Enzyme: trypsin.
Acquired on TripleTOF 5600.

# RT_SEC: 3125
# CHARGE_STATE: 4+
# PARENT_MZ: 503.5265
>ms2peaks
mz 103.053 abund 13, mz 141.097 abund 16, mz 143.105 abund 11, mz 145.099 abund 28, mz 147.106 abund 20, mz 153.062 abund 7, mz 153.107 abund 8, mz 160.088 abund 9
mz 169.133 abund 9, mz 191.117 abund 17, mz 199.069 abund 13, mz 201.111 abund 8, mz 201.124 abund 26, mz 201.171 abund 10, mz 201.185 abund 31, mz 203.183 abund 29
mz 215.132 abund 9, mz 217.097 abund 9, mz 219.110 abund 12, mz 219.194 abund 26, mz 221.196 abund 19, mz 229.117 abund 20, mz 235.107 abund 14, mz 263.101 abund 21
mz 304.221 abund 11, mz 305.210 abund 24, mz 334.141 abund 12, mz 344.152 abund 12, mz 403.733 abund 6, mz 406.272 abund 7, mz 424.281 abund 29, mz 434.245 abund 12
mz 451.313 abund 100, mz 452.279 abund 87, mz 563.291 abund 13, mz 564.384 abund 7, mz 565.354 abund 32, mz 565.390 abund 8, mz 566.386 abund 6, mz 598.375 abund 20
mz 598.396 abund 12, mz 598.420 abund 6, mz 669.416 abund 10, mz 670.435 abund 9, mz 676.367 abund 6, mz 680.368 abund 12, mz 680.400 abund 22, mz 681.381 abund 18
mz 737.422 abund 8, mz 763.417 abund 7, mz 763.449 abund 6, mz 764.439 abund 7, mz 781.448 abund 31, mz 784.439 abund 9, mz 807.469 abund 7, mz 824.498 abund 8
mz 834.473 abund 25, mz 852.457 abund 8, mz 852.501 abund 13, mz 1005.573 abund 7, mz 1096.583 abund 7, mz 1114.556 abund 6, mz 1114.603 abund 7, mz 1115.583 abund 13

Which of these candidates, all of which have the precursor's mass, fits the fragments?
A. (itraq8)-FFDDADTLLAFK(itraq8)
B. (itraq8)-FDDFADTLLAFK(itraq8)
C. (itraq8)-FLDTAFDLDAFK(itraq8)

C
b and y ions matched in the spectrum: 4 for A, 4 for B and 8 for C.

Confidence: confident, 99%
Peak identities:
y1: 451.313
b1: 452.279
b2: 565.354
b4: 781.448
a1: 424.281
b5-H2O: 834.473
cleaved tag: 305.210
b3: 680.400
y2: 598.396
y3: 669.416
y4: 784.439
b5: 852.457
b4-H2O: 763.417
b7-H2O: 1096.583
b7: 1114.556